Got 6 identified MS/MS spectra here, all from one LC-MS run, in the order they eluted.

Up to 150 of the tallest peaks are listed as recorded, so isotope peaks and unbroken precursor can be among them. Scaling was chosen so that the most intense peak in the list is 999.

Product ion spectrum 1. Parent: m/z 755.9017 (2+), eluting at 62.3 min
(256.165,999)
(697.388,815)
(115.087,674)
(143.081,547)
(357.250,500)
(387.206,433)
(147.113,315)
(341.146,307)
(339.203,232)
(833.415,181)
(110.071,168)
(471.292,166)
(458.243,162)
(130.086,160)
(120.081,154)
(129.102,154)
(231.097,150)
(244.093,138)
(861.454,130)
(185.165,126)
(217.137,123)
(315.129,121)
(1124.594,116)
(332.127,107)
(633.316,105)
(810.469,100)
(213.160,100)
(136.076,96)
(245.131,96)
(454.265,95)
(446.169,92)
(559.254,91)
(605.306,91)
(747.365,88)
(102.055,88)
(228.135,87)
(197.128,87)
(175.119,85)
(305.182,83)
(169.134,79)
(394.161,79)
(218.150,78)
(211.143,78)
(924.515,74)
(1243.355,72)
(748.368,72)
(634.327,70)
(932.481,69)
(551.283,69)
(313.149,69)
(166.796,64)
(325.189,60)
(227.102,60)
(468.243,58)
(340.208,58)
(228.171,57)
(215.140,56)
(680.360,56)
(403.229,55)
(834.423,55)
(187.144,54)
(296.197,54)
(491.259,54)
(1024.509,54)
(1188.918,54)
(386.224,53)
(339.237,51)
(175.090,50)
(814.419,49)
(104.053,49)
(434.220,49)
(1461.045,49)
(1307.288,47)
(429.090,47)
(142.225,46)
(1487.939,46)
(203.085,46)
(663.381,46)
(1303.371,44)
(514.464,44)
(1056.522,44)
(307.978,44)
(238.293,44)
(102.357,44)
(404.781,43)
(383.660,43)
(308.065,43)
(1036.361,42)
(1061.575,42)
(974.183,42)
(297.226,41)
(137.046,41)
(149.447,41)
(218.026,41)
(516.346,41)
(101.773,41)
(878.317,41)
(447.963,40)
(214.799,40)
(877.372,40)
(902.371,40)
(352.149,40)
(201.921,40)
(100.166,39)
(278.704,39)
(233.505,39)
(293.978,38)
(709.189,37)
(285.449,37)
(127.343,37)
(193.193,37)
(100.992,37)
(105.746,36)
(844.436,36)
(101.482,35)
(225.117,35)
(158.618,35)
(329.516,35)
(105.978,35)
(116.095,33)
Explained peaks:
256.165 → b2
697.388 → y6
115.087 → a1
143.081 → b1
357.250 → y3
387.206 → b3
147.113 → y1
341.146 → int PEN
471.292 → y4
458.243 → b4
130.086 → y1-NH3
129.102 → y1-H2O
244.093 → int EN
217.137 → int IM-CO
315.129 → int AEN
1124.594 → y10
332.127 → int MAE
810.469 → y7
245.131 → int IM
454.265 → y4-NH3
446.169 → int MAEN
102.055 → immonium E
228.135 → int NI
211.143 → int IP
924.515 → y8
551.283 → int PENPL
325.189 → int NIP
227.102 → int PE
228.171 → a2
680.360 → y6-NH3
339.237 → y3-H2O
175.090 → int MA-CO
814.419 → b7
104.053 → immonium M
203.085 → int MA
Best match: (carb)-VIMAENIPENPLK (almost certain, 99%)
Modified residues: carbamylation on the N-terminus
Precursor neutral mass: 1509.789 Da

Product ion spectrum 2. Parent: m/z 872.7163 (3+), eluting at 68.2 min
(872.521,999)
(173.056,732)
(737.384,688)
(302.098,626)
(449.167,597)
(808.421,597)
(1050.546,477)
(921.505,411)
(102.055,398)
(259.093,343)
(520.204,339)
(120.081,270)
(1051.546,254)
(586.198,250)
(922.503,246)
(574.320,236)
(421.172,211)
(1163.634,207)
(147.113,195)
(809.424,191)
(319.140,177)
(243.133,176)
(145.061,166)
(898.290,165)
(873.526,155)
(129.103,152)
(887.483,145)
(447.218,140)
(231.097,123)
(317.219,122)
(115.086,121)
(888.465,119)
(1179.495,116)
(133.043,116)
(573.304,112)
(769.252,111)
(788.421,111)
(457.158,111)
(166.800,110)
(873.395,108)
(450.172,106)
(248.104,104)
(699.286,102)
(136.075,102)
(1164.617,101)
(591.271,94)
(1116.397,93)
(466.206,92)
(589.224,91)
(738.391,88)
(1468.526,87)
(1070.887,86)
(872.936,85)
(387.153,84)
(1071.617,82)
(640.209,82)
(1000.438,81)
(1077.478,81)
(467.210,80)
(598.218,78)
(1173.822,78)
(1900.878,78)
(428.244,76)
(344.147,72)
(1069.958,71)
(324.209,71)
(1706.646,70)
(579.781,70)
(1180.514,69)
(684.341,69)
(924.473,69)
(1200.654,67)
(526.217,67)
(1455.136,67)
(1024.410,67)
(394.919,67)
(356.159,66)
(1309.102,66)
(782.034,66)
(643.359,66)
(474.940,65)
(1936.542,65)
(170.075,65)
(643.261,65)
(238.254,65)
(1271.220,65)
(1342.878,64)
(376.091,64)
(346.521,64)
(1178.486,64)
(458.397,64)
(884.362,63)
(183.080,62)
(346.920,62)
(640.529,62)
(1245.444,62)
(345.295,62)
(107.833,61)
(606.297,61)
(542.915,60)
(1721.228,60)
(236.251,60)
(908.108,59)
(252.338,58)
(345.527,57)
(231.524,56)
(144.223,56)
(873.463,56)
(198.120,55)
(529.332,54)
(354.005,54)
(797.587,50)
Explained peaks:
173.056 → b1
737.384 → y6
302.098 → b2
449.167 → b3
808.421 → y7
1050.546 → y9
921.505 → y8
102.055 → immonium E
259.093 → int EE
520.204 → b4
120.081 → immonium F
1051.546 → y9 iso1
586.198 → int PDDEE
922.503 → y8 iso1
574.320 → y5
421.172 → a3
1163.634 → y10
147.113 → y1
809.424 → y7 iso1
243.133 → int EI
145.061 → a1
129.103 → y1-H2O
231.097 → int EE-CO
317.219 → y3
133.043 → immonium C(cam)
457.158 → int PDDE
450.172 → b3 iso1
699.286 → int PDDEEI
136.075 → immonium Y
589.224 → b5-H2O
738.391 → y6 iso1
Best match: (carb)-EEFASTC(cam)PDDEEIELAYEQVAK (almost certain, 99%)
Modified residues: carbamylation on the N-terminus and carbamidomethylation on C7
Precursor neutral mass: 2615.127 Da

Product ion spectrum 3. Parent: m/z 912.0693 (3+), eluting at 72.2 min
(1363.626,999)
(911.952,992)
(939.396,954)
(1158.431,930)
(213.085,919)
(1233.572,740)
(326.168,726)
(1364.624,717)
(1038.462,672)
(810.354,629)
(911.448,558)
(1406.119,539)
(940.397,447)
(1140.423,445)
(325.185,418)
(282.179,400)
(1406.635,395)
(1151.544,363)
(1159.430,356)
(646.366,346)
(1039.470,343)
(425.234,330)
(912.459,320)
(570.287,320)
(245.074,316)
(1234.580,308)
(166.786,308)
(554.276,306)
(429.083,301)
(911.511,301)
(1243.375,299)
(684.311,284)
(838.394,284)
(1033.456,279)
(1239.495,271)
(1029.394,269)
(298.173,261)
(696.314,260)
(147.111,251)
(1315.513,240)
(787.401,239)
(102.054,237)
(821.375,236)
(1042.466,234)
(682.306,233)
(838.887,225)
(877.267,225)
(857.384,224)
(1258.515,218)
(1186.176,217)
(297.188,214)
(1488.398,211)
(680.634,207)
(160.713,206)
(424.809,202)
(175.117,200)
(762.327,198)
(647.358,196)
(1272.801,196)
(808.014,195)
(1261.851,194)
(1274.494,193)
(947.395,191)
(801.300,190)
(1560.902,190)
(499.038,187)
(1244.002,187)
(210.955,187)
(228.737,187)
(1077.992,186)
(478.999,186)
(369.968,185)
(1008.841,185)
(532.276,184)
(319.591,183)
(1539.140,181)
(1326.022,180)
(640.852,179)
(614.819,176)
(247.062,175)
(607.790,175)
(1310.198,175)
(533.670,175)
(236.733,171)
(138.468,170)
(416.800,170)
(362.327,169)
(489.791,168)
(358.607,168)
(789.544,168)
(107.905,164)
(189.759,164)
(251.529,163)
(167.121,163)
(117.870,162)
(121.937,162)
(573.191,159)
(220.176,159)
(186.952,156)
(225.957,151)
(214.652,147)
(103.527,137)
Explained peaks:
1363.626 → y12
939.396 → y8
1364.624 → y12 iso1
1038.462 → y9
810.354 → y7
940.397 → y8 iso1
325.185 → b3
1151.544 → y10
1039.470 → y9 iso1
696.314 → y6
147.111 → y1
102.054 → immonium E
297.188 → a3
Best match: (carb)-APLATGEDDDDEVPDLVENFDEASK (highly likely, 90%)
Modified residues: carbamylation on the N-terminus
Precursor neutral mass: 2733.186 Da

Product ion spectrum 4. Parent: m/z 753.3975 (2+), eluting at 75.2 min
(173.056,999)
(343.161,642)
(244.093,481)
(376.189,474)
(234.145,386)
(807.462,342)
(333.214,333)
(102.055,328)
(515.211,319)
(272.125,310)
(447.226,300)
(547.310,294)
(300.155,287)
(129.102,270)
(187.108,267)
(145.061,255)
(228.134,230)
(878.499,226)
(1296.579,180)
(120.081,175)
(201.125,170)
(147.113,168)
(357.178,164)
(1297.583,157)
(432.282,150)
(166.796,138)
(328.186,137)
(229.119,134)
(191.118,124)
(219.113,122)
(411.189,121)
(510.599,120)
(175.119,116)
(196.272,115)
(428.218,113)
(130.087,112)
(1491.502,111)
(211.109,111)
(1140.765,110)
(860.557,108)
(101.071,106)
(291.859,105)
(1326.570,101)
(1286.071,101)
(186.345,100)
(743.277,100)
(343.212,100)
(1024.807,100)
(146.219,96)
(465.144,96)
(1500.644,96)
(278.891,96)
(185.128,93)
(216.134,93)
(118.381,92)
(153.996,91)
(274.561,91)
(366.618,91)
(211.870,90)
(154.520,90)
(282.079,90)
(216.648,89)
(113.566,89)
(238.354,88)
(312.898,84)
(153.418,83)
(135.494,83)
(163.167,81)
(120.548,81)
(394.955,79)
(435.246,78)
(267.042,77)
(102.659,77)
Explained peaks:
173.056 → b1
343.161 → int VQD
376.189 → int FLD
234.145 → y2
807.462 → y7
333.214 → y3
102.055 → immonium E
515.211 → b4
272.125 → b2
447.226 → int DLAF
547.310 → y5
300.155 → int DLA
129.102 → y1-H2O
145.061 → a1
878.499 → y8
120.081 → immonium F
147.113 → y1
357.178 → int QDL
432.282 → y4
328.186 → int LDV
130.087 → y1-NH3
101.071 → immonium Q
216.134 → y2-H2O
Best match: (carb)-EVQDLAFLDVVSK (almost certain, 99%)
Modified residues: carbamylation on the N-terminus
Precursor neutral mass: 1504.780 Da

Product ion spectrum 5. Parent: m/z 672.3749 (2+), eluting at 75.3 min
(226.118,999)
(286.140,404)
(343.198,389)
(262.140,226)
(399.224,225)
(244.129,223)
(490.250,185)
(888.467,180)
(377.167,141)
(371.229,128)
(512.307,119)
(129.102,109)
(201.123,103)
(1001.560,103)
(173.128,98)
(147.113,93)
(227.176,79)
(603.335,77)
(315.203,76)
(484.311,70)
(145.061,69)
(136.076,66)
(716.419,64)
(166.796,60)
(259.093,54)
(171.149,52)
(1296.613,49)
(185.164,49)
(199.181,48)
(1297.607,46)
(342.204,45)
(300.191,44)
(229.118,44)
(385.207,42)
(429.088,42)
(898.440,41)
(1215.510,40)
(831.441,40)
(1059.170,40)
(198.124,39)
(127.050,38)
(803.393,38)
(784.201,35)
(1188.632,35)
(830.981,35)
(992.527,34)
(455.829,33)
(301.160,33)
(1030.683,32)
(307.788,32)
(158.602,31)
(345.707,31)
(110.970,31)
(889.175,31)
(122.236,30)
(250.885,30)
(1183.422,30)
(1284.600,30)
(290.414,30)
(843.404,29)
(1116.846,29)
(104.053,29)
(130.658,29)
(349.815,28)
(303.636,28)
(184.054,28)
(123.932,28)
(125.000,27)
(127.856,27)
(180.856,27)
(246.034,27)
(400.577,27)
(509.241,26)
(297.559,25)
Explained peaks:
226.118 → b2-H2O
286.140 → int LGD
343.198 → b3
262.140 → y2
399.224 → int LGDL
244.129 → b2
490.250 → y4
888.467 → y8
377.167 → y3
129.102 → y1-H2O
201.123 → int DL-CO
1001.560 → y9
147.113 → y1
227.176 → int LL
603.335 → y5
315.203 → a3
145.061 → b1
716.419 → y6
199.181 → int LL-CO
342.204 → int DLL
229.118 → int DL
385.207 → int VLGD
831.441 → y7
Best match: (carb)-TVVLGDLLIDDK (almost certain, 99%)
Modified residues: carbamylation on the N-terminus
Precursor neutral mass: 1342.735 Da

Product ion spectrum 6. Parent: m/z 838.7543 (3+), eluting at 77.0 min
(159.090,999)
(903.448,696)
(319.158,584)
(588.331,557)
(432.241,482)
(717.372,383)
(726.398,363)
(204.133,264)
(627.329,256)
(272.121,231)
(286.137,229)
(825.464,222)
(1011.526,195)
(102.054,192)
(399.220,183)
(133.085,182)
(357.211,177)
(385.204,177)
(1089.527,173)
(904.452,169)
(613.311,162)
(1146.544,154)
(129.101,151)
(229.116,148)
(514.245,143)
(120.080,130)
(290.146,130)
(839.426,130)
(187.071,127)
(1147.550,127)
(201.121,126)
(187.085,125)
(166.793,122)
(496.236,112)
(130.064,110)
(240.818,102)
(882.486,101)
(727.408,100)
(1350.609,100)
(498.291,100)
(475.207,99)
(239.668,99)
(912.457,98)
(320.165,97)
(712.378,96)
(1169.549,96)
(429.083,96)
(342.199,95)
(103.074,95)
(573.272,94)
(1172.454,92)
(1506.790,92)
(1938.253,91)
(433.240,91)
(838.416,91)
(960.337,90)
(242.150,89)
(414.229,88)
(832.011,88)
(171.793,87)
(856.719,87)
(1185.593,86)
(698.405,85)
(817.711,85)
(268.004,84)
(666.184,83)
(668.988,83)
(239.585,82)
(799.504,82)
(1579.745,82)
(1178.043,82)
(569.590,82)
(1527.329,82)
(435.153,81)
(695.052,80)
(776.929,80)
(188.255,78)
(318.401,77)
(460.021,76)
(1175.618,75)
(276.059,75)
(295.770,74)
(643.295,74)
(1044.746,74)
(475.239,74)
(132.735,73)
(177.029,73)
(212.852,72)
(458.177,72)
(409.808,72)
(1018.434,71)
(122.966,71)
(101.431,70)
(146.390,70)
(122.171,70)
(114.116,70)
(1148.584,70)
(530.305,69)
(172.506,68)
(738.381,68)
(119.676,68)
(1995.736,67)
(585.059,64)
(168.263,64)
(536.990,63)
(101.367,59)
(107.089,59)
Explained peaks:
159.090 → immonium W
903.448 → y8
319.158 → y3
588.331 → y6
432.241 → y4
717.372 → y7
726.398 → b7
204.133 → y2
627.329 → b6
272.121 → b3
286.137 → int GDI
825.464 → b8
1011.526 → b10
102.054 → immonium E
399.220 → int GDII
357.211 → a4
385.204 → b4
1089.527 → y9
904.452 → y8 iso1
1146.544 → y10
129.101 → a2
229.116 → int DI
187.071 → int GE
1147.550 → y10 iso1
201.121 → int DI-CO
882.486 → b9
727.408 → b7 iso1
498.291 → b5
342.199 → int DII
414.229 → y4-H2O
698.405 → a7
Best match: VGDIIEVVGEVEEGWWEGVLN(deam)GK (almost certain, 99%)
Modified residues: deamidation on N21
Precursor neutral mass: 2513.241 Da

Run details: The material is from Homo sapiens. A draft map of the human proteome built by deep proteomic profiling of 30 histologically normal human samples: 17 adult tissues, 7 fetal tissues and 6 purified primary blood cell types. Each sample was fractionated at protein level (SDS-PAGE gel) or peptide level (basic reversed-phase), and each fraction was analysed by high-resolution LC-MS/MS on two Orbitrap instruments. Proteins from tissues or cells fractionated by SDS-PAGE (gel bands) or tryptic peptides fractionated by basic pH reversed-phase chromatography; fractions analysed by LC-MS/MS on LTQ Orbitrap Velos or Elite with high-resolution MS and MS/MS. Sample details: clinical group: histologically normal; time: adult; material: CD4+ T cells; extract: basic reversed-phase peptide fractionation; method: basic reversed-phase fractionation, LTQ Orbitrap Velos; fraction: 11. Digestion was done with trypsin. Fragmentation type: HCD.